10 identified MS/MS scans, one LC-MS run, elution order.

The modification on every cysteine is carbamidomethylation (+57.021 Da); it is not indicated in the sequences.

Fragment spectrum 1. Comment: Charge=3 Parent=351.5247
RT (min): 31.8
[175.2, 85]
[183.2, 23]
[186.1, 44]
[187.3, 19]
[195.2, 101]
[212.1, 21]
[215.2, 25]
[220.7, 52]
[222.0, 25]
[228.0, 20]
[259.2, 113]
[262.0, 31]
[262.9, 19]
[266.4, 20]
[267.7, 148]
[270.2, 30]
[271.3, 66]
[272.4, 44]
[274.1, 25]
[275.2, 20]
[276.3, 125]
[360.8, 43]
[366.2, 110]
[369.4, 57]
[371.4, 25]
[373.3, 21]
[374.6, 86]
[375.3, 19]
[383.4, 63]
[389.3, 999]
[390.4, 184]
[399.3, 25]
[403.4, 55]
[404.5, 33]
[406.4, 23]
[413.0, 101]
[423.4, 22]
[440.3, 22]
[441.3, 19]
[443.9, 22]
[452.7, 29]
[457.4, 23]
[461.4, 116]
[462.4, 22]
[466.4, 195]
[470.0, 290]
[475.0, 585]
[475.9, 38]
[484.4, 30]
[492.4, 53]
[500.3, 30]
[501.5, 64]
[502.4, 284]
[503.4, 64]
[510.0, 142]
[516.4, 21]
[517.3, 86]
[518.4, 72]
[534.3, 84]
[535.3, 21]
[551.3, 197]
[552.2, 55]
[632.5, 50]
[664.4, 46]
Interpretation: NNHGQITIR
Posterior probability: 0.99
Calculated monoisotopic mass: 1051.5523 Da | Precursor error: -0.0 ppm | Backbone bonds with an ion: 6 of 8 | Species: Bdellovibrio bacteriovorus
Labelled peaks:
175.2 → y1
195.2 → y3(2+)
276.3 → b5(2+)
366.2 → b3
389.3 → y3
390.4 → y3+i
413.0 → y7(2+)
470.0 → y8(2+)
502.4 → y4
503.4 → y4+i
534.3 → b5-NH3
535.3 → b5-NH3+i
551.3 → b5
552.2 → b5+i
664.4 → b6

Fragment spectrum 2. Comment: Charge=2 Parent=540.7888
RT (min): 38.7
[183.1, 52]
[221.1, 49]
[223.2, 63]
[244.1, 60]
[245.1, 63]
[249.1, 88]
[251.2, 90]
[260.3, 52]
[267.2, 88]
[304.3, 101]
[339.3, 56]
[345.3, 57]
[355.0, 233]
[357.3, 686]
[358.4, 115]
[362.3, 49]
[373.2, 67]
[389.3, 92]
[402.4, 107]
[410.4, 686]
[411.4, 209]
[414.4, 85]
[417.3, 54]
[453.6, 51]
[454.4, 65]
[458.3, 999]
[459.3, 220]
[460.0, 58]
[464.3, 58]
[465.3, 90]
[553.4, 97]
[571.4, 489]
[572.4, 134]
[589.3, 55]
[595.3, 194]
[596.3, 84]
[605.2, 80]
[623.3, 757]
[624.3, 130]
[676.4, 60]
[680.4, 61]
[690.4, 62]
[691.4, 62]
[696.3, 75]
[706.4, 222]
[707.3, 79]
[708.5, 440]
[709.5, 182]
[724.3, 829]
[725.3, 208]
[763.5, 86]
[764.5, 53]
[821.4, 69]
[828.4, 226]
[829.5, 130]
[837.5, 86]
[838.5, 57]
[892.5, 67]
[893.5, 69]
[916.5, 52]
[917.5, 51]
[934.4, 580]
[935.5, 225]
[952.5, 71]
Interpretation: AGDEHITPIK
Posterior probability: 0.99
Calculated monoisotopic mass: 1079.5611 Da | Precursor error: +1.8 ppm | Backbone bonds with an ion: 8 of 9 | Species: Bdellovibrio bacteriovorus
Labelled peaks:
244.1 → b3
260.3 → y2
339.3 → y3-H2O
355.0 → y6(2+)
357.3 → y3
358.4 → y3+i
373.2 → b4
410.4 → y7-H2O(2+)
458.3 → y4
459.3 → y4+i
553.4 → y5-H2O
571.4 → y5
572.4 → y5+i
595.3 → a6
605.2 → b6-H2O
623.3 → b6
624.3 → b6+i
690.4 → y6-H2O
696.3 → a7
706.4 → b7-H2O
707.3 → b7-H2O+i
708.5 → y6
709.5 → y6+i
724.3 → b7
725.3 → b7+i
821.4 → b8
837.5 → y7
838.5 → y7+i
916.5 → b9-H2O
934.4 → b9
952.5 → y8

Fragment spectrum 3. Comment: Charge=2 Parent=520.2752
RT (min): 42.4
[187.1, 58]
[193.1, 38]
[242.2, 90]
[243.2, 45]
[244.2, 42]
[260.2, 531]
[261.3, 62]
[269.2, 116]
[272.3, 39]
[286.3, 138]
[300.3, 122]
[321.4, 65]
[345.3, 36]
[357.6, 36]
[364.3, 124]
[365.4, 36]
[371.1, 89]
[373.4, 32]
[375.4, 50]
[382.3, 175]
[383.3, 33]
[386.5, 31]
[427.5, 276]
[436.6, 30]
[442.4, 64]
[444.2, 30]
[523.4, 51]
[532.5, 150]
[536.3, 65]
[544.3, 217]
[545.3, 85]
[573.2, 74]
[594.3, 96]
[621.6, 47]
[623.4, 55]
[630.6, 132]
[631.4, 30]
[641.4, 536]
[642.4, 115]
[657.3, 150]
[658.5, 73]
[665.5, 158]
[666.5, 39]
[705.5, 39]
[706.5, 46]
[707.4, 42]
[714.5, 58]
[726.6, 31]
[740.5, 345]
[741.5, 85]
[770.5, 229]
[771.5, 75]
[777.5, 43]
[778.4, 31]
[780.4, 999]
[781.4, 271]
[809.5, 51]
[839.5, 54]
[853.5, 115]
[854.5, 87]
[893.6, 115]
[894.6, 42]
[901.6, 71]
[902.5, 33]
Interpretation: GEIVHEDLK
Posterior probability: 0.99
Calculated monoisotopic mass: 1038.5346 Da | Precursor error: +1.2 ppm | Backbone bonds with an ion: 7 of 8 | Species: Bdellovibrio bacteriovorus
Labelled peaks:
187.1 → b2
242.2 → y2-H2O
260.2 → y2
272.3 → a3
300.3 → b3
371.1 → y6(2+)
375.4 → y3
427.5 → y7(2+)
536.3 → b5
623.4 → y5-H2O
641.4 → y5
642.4 → y5+i
665.5 → b6
666.5 → b6+i
740.5 → y6
741.5 → y6+i
780.4 → b7
781.4 → b7+i
853.5 → y7
893.6 → b8
894.6 → b8+i

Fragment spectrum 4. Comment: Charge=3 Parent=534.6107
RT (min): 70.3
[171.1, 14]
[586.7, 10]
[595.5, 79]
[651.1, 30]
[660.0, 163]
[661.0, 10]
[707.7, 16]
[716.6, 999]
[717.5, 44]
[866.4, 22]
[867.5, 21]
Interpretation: AVIEGHETYNEIVK
Posterior probability: 0.90
Calculated monoisotopic mass: 1600.8097 Da | Precursor error: +0.4 ppm | Backbone bonds with an ion: 4 of 13
Labelled peaks:
171.1 → b2
595.5 → y10(2+)
660.0 → y11(2+)
716.6 → y12(2+)
866.4 → y7

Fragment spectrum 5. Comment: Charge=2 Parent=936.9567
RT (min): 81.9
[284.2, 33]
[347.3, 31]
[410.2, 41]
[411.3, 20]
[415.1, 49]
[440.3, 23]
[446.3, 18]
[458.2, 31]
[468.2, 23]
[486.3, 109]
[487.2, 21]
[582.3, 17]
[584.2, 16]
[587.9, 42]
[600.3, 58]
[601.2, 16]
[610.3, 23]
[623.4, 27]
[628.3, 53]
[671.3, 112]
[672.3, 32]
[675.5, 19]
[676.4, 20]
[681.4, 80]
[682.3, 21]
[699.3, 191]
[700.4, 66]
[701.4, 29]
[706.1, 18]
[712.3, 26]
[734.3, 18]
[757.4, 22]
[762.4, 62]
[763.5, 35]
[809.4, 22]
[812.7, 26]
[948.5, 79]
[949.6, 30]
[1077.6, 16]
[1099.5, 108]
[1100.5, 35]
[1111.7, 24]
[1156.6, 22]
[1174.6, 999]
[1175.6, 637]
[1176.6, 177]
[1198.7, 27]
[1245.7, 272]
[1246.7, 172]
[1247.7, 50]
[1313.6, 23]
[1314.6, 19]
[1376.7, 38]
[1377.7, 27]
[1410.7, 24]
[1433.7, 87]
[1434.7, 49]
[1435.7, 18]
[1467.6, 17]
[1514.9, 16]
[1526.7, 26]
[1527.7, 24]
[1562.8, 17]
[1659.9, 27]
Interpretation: GGVPEGMAPEGESTQVTVK
Posterior probability: 0.99
Calculated monoisotopic mass: 1871.8935 Da | Precursor error: +2.9 ppm | Backbone bonds with an ion: 11 of 18 | Species: Bdellovibrio bacteriovorus
Labelled peaks:
347.3 → y3
440.3 → b5
446.3 → y4
587.9 → y11(2+)
600.3 → a7
610.3 → b7-H2O
623.4 → y12(2+)
628.3 → b7
671.3 → a8
675.5 → y6
681.4 → b8-H2O
699.3 → b8
700.4 → b8+i
762.4 → y7
763.5 → y7+i
948.5 → y9
949.6 → y9+i
1077.6 → y10
1156.6 → y11-H2O
1174.6 → y11
1175.6 → y11+i
1198.7 → b13
1245.7 → y12
1246.7 → y12+i
1376.7 → y13
1377.7 → y13+i
1410.7 → b15-NH3
1433.7 → y14
1434.7 → y14+i
1526.7 → b16
1527.7 → b16+i
1659.9 → y16

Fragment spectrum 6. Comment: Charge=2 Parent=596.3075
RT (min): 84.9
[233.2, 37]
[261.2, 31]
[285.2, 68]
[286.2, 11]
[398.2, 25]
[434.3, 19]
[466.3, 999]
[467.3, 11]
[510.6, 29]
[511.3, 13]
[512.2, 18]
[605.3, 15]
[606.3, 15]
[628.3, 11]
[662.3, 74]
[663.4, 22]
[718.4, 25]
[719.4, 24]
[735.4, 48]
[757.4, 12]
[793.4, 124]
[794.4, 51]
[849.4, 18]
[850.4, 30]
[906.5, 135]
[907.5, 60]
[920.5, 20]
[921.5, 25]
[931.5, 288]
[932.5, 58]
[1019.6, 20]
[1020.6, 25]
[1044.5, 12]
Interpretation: NGLLMVEGETK at M+1
Posterior probability: 0.90
Calculated monoisotopic mass: 1189.6013 Da | Backbone bonds with an ion: 7 of 10
Labelled peaks:
285.2 → b3
398.2 → b4
434.3 → y4
510.6 → y9(2+)
511.3 → b5-H2O
512.2 → b5-NH3
628.3 → b6
662.3 → y6
663.4 → y6+i
757.4 → b7
793.4 → y7
794.4 → y7+i
906.5 → y8
907.5 → y8+i
1019.6 → y9
1044.5 → b10

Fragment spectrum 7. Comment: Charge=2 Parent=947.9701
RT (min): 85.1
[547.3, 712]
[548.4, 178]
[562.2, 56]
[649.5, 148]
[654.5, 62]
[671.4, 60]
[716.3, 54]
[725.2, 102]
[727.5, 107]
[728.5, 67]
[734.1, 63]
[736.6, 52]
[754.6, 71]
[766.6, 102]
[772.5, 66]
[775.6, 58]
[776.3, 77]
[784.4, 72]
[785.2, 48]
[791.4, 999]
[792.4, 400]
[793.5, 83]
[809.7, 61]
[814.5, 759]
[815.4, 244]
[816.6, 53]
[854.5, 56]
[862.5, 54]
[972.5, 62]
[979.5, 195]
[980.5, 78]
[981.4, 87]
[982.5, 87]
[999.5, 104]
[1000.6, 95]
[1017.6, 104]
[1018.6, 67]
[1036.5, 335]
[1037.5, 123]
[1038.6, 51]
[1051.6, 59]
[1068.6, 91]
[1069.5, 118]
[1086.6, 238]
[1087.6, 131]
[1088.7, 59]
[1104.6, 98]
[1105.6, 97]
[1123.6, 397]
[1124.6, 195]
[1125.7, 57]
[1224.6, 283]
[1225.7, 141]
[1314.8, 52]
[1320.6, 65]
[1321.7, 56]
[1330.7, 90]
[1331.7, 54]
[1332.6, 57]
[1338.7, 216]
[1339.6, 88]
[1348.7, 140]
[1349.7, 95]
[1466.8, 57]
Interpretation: ITLTQNTSGTSPM(+15.99)PQFR
Posterior probability: 0.99
Calculated monoisotopic mass: 1893.9255 Da | Precursor error: +0.1 ppm | Backbone bonds with an ion: 10 of 16 | Species: Bdellovibrio bacteriovorus
Labelled peaks:
547.3 → y4
548.4 → y4+i
654.5 → b6-NH3
671.4 → b6
734.1 → y13(2+)
772.5 → b7
784.4 → y14(2+)
791.4 → y6
792.4 → y6+i
979.5 → y8
980.5 → y8+i
999.5 → b10-H2O
1017.6 → b10
1036.5 → y9
1037.5 → y9+i
1086.6 → b11-H2O
1104.6 → b11
1123.6 → y10
1124.6 → y10+i
1224.6 → y11
1225.7 → y11+i
1330.7 → b13-H2O
1338.7 → y12
1339.6 → y12+i
1348.7 → b13
1349.7 → b13+i
1466.8 → y13

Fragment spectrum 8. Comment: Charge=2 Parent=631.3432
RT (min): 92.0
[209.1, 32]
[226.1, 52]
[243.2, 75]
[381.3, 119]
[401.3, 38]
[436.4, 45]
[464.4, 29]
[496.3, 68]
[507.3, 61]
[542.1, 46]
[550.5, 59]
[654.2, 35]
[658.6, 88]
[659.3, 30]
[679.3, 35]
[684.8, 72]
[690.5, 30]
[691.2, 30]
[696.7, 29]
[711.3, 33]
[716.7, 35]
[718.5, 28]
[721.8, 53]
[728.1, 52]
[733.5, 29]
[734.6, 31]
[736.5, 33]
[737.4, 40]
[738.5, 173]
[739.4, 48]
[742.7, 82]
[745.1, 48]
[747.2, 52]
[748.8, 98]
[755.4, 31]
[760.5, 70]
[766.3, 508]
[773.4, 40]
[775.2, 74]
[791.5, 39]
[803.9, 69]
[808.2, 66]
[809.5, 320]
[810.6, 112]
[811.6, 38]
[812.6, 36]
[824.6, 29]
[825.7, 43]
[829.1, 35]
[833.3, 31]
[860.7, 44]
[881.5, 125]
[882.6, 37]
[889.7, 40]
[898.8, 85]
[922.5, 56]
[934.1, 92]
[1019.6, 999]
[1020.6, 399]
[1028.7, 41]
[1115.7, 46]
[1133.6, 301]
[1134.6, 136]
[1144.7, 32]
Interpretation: KNPLAELDFSK
Posterior probability: 0.99
Calculated monoisotopic mass: 1260.6714 Da | Precursor error: +0.4 ppm | Backbone bonds with an ion: 8 of 10 | Species: Bdellovibrio bacteriovorus
Labelled peaks:
226.1 → b2-NH3
243.2 → b2
381.3 → y3
436.4 → b4-NH3
496.3 → y4
507.3 → b5-NH3
738.5 → y6
739.4 → y6+i
766.3 → b7
791.5 → y7-H2O
809.5 → y7
810.6 → y7+i
881.5 → b8
882.6 → b8+i
922.5 → y8
1019.6 → y9
1020.6 → y9+i
1028.7 → b9
1133.6 → y10
1134.6 → y10+i

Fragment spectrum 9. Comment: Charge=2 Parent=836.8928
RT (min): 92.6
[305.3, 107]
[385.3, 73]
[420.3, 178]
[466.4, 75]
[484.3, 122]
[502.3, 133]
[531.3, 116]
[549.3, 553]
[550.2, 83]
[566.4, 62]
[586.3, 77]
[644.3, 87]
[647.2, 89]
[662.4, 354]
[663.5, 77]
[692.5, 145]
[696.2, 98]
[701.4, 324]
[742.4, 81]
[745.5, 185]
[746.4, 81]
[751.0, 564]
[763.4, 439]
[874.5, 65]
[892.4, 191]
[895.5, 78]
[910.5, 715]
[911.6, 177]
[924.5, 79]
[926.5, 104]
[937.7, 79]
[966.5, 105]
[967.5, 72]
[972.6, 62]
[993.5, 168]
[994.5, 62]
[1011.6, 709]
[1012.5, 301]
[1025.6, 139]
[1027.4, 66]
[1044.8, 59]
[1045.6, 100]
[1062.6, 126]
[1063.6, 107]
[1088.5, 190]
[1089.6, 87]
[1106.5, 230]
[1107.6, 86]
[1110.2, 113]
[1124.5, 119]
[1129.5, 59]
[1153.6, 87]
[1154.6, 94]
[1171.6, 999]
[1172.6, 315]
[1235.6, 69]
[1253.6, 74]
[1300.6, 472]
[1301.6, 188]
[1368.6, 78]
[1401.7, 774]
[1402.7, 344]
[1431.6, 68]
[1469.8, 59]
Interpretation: TAVTECTFTIEDTGK
Posterior probability: 0.99
Calculated monoisotopic mass: 1671.7662 Da | Precursor error: +2.9 ppm | Backbone bonds with an ion: 11 of 14 | Species: Bdellovibrio bacteriovorus
Labelled peaks:
305.3 → y3
420.3 → y4
484.3 → b5-H2O
502.3 → b5
531.3 → y5-H2O
549.3 → y5
550.2 → y5+i
586.3 → y10(2+)
644.3 → b6-H2O
662.4 → y6 or b6
692.5 → y12-H2O(2+)
701.4 → y12(2+)
745.5 → y7-H2O
751.0 → y13(2+)
763.4 → y7
892.4 → b8-H2O
910.5 → y8
911.6 → y8+i
993.5 → b9-H2O or y9-H2O
1011.6 → y9
1012.5 → y9+i
1106.5 → b10-H2O
1107.6 → b10-H2O+i
1124.5 → b10
1153.6 → y10-H2O
1154.6 → y10-NH3
1171.6 → y10
1172.6 → y10+i
1235.6 → b11-H2O
1253.6 → b11
1300.6 → y11
1301.6 → y11+i
1368.6 → b12
1401.7 → y12
1402.7 → y12+i
1469.8 → b13

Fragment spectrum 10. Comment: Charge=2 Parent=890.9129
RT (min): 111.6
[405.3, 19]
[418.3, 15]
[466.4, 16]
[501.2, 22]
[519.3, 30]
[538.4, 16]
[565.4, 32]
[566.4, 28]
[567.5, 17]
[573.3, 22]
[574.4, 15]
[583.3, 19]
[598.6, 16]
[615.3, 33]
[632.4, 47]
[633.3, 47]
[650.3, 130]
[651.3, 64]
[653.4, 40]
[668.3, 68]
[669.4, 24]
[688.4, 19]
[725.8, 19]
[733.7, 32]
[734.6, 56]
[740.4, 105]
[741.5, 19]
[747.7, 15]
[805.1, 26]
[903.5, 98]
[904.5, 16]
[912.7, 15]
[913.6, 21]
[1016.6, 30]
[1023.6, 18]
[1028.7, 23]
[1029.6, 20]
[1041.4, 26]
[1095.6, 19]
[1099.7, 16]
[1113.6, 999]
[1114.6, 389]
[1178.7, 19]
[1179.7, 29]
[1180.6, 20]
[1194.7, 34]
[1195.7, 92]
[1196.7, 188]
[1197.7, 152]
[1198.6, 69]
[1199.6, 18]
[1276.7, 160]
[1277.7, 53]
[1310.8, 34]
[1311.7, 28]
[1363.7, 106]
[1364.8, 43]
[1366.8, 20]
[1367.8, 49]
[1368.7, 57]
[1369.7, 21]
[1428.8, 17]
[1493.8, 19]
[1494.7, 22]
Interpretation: TANMSYPIYSSYDIR
Posterior probability: 0.99
Calculated monoisotopic mass: 1779.8138 Da | Precursor error: -1.4 ppm | Backbone bonds with an ion: 10 of 14 | Species: Bdellovibrio bacteriovorus
Labelled peaks:
566.4 → y4
650.3 → b6-H2O
653.4 → y5
668.3 → b6
669.4 → b6+i
740.4 → y6
741.5 → y6+i
805.1 → y13(2+)
903.5 → y7
904.5 → y7+i
1016.6 → y8
1023.6 → b9-H2O
1041.4 → b9
1113.6 → y9
1114.6 → y9+i
1276.7 → y10
1277.7 → y10+i
1363.7 → y11
1364.8 → y11+i
1494.7 → y12

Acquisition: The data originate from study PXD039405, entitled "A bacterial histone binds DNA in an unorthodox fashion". Sample conditions: organism: Bdellovibrio bacteriovorus; material: cells; extract: sucrose gradient top fraction (soluble cytosolic proteins); method: LTQ Orbitrap Velos, CID, 120 min stepped gradient. The protease here was trypsin. MS/MS fragmentation: CID. Expect fragment mass errors of up to 0.5 m/z.